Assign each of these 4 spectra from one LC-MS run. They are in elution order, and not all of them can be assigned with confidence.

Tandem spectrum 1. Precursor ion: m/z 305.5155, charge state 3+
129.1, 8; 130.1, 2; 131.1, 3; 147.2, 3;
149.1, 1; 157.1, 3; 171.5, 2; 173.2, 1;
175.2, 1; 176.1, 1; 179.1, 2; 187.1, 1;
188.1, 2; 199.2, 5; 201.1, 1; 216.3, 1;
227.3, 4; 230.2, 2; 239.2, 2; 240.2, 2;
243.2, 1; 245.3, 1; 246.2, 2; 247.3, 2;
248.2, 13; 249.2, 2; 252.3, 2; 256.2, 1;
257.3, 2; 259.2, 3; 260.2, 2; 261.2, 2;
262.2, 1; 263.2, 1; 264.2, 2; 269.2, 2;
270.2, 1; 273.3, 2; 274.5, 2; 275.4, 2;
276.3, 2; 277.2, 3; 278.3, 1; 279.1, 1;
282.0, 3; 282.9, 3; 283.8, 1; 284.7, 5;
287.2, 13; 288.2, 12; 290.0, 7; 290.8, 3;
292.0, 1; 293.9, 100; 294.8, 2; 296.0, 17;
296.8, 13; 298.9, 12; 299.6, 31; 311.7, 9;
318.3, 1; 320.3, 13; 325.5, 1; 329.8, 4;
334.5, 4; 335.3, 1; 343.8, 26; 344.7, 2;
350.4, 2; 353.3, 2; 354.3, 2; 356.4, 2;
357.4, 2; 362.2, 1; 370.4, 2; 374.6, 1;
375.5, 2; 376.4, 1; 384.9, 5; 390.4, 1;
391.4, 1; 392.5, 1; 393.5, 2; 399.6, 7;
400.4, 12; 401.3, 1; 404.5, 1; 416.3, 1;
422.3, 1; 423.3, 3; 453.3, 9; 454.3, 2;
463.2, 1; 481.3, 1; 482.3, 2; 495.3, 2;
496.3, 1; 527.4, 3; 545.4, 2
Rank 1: unassigned

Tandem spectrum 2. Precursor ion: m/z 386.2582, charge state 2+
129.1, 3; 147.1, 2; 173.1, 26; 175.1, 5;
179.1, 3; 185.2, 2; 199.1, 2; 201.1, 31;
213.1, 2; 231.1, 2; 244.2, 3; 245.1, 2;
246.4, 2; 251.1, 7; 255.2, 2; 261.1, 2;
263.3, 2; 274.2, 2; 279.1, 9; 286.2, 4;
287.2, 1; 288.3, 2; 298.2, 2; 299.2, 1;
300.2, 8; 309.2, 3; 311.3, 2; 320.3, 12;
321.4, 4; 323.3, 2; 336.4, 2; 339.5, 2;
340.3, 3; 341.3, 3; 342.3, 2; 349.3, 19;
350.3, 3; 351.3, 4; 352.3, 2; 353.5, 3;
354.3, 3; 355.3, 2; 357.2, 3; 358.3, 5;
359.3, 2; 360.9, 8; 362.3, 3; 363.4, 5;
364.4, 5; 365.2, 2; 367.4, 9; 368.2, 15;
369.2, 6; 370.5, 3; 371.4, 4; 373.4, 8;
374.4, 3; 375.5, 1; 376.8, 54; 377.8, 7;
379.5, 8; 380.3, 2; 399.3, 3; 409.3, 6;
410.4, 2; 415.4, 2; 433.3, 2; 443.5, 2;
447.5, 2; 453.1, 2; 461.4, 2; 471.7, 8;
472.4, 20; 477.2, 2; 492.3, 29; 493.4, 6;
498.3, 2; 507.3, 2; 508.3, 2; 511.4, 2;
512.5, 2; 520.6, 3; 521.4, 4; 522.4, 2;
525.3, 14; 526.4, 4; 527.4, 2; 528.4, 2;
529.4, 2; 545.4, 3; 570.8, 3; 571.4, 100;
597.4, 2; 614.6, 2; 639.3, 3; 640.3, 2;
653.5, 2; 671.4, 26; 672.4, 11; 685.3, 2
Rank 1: TVVVVVR
P(correct): 0.60
Close rivals: none
Annotated peaks:
ion	m/z
a2	173.1
y1	175.1
b2	201.1
b3	300.2
y3	373.4
precursor-H2O++	376.8
b4	399.3
y4	472.4
y5	571.4
y6-NH3	653.5

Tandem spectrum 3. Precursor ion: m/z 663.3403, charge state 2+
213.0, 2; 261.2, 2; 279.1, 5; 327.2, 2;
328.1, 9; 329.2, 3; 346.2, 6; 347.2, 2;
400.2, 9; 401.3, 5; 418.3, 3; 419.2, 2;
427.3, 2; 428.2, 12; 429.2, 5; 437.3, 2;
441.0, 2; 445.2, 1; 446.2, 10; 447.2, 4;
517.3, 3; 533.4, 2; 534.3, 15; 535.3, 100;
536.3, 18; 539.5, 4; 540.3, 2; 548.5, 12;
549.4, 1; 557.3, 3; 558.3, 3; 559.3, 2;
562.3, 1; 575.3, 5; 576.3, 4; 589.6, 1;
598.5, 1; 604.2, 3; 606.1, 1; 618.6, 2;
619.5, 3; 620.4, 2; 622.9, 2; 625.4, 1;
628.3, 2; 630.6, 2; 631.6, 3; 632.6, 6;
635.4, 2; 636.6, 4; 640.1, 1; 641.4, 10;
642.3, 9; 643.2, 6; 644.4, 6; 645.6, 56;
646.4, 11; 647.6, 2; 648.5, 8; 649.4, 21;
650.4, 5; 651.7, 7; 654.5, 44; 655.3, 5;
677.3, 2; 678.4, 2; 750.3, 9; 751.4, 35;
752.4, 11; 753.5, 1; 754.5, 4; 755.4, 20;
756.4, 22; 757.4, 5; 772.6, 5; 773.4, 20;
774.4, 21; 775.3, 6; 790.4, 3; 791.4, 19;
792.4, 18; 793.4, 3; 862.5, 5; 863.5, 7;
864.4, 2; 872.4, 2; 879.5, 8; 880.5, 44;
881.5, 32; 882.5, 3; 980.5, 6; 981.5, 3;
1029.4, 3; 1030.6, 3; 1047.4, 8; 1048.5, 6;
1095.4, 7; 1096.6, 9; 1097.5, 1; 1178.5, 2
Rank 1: none found

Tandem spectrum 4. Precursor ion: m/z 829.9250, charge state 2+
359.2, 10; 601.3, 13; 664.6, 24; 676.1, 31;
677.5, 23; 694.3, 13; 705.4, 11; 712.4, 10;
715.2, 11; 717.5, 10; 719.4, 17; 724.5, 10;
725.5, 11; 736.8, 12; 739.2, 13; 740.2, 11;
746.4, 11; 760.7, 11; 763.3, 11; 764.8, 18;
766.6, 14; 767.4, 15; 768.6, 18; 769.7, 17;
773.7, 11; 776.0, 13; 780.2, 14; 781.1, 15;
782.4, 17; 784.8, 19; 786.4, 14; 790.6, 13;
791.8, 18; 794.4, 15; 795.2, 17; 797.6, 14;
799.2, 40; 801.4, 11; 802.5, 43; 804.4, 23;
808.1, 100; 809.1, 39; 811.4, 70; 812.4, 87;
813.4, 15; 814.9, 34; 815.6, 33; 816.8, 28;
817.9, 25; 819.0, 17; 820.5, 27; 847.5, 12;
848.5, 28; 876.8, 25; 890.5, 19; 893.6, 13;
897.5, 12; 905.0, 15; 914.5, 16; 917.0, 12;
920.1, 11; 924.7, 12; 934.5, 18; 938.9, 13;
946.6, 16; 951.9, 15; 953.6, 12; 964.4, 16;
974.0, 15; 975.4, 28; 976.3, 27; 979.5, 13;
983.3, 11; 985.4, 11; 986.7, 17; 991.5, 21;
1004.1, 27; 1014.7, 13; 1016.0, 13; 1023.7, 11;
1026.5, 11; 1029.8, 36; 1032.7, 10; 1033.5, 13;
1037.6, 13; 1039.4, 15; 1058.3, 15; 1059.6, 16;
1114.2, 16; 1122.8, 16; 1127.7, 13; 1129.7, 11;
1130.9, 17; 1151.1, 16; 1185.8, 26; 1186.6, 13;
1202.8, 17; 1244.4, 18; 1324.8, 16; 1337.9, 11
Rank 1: not identified

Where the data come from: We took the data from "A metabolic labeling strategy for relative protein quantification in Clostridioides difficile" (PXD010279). Source species: Clostridioides difficile 630. Conditions of this sample: strain: 630Δerm; material: cells; extract: cytosolic protein fraction; medium: brain heart infusion (BHI) complex medium; time: early stationary phase; internal standard: 15N-labelled cells grown on 15N-CDCM. Digest: trypsin. Tandem mass spectra were obtained on LTQ Orbitrap Velos by means of CID fragmentation. Fragment tolerance: 0.5 m/z.